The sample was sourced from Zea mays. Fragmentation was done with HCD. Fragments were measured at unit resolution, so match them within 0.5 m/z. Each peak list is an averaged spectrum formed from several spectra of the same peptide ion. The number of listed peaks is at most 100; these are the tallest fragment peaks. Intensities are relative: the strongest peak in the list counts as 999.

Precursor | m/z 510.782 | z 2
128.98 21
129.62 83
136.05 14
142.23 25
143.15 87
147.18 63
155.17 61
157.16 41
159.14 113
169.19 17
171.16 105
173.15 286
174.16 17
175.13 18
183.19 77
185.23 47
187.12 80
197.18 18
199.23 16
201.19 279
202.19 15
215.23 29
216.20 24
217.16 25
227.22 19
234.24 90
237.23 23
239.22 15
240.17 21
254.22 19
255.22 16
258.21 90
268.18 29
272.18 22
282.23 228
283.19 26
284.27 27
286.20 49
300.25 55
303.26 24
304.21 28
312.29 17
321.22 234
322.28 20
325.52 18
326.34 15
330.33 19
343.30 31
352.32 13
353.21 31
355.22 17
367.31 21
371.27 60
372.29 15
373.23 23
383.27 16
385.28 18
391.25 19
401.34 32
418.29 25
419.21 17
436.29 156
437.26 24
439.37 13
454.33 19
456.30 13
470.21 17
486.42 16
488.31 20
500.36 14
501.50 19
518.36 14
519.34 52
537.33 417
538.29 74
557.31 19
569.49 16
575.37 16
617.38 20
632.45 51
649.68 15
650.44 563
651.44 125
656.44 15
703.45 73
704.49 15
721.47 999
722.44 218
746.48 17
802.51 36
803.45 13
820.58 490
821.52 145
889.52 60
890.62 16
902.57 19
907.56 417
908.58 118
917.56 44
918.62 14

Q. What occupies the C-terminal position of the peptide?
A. Residue: lysine (K).

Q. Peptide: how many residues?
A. It has 10 residues.

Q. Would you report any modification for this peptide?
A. Modifications to report: none.

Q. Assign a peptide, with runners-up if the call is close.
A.
- LSVALTDSSK (confidence 0.99)

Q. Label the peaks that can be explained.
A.
mz,ion
721.47,y(7)
650.44,y(6)
820.58,y(8)
907.56,y(9)
537.33,y(5)
173.15,a(2)
201.19,b(2)
321.22,y(3)
282.23,b(3)-H2O
722.44,y(7) iso1
436.29,y(4)
821.52,y(8) iso1
651.44,y(6) iso1
908.58,y(9) iso1
234.24,y(2)
183.19,b(2)-H2O
538.29,y(5) iso1
703.45,y(7)-H2O
147.18,y(1)
889.52,y(9)-H2O
371.27,b(4)
300.25,b(3)
519.34,y(5)-H2O
632.45,y(6)-H2O
802.51,y(8)-H2O
353.21,b(4)-H2O
343.30,a(4)
304.21,y(3)-NH3
217.16,y(2)-NH3
418.29,y(4)-H2O
437.26,y(4) iso1
303.26,y(3)-H2O
890.62,y(9)-H2O iso1
372.29,b(4) iso1
704.49,y(7)-H2O iso1

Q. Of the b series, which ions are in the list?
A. b2, b3 and b4.

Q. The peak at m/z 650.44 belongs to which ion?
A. m/z 650.44 is labelled y(6), which refers to the last 6 residues (LTDSSK), charge 1+.

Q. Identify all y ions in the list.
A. y1, y2, y3, y4, y5, y6, y7, y8 and y9.